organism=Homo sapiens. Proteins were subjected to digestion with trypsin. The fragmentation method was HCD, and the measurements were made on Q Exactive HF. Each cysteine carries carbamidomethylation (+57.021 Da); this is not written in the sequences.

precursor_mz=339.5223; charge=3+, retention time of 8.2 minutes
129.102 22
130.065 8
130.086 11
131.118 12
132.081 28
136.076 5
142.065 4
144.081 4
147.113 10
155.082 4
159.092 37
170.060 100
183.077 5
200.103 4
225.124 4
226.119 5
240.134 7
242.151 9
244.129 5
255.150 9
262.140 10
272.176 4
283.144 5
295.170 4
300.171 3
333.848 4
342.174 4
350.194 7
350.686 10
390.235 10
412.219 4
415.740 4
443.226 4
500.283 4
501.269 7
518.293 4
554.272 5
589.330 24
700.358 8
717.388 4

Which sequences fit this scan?
WLQAQKDK
Certainty: 0.99

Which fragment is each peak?
129.10 is y1-18, 130.09 is y1-17, 147.11 is y1, 159.09 is Imm-W, 200.10 is int(QA), 242.15 is int(LQ), 244.13 is y2-18, 262.14 is y2, 272.18 is a2, 295.17 is y5^2, 300.17 is b2, 333.85 is precursor-17^3, 350.19 is y6-18^2, 350.69 is y6-17^2, 390.24 is y3, 415.74 is y7^2, 443.23 is int(AQKD), 500.28 is y4-18, 501.27 is y4-17, 518.29 is y4, 589.33 is y5, 700.36 is y6-17, 717.39 is y6

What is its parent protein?
Leucine-rich alpha-2-glycoprotein (LRG1, P02750), residues 313 to 320.

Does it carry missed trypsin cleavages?
Missed cleavage count: 1; located after K6.

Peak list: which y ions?
y1, y2, y3, y4, y5, y6 and y7.